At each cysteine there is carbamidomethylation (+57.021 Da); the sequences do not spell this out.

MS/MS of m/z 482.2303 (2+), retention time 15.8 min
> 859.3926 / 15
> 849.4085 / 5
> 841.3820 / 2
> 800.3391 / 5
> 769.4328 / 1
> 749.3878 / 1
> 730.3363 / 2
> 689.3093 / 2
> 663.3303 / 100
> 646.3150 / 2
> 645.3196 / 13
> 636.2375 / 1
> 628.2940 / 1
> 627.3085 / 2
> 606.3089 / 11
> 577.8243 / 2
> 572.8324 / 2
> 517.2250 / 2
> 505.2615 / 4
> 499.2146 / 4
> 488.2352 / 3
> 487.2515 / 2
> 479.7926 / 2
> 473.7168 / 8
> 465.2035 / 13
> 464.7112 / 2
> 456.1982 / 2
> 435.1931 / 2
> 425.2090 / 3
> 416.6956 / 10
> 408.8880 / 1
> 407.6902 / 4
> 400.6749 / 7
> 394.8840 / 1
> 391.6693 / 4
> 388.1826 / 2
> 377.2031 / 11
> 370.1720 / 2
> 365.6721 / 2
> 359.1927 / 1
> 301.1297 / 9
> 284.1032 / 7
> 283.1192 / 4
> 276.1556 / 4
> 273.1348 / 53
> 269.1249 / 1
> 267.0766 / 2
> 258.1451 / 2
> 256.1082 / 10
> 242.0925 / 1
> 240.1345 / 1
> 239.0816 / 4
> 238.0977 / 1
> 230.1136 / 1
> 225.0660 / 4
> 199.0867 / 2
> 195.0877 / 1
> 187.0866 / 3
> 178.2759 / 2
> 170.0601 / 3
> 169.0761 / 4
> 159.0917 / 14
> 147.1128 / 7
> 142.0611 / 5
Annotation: 147.1128 y1+ +K, 276.1556 y2+ +E, 377.2031 y3+ +T, 505.2615 y4+ +Q, 606.3089 y5+ +T, 663.3303 y6+ +G, 849.4085 y7+ +W, 425.2090 y7++, 301.1297 b2+ +NW, 258.1451 y2-H2O+, 359.1927 y3-H2O+, 487.2515 y4-H2O+, 488.2352 y4-NH3+, 645.3196 y6-H2O+, 416.6956 y7-NH3++, 283.1192 b2-H2O+, 284.1032 b2-NH3+, 273.1348 a2+, 473.7168 p-NH3++, 230.1136 TQ internal, 388.1826 GTQT internal, 159.0917 Imm-W
Sequences that fit:
  NWGTQTEK: almost certain
Modified residues: none
Formula: C41H62N12O15
Calculated monoisotopic mass: 962.4458 Da
Intensity explained: 68%
Cleavages seen: 7 of 7
Protein match: M-phase phosphoprotein 9 (MPHOSPH9, Q99550)
Position in protein: 910-917
Species: Homo sapiens

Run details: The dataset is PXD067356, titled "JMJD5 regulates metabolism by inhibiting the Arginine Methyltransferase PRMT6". The study covers Homo sapiens and Mus musculus. Sample details: genotype: JMJD5 wild type. Digestion: trypsin. Fragmentation by HCD; spectra measured on Orbitrap Fusion Lumos.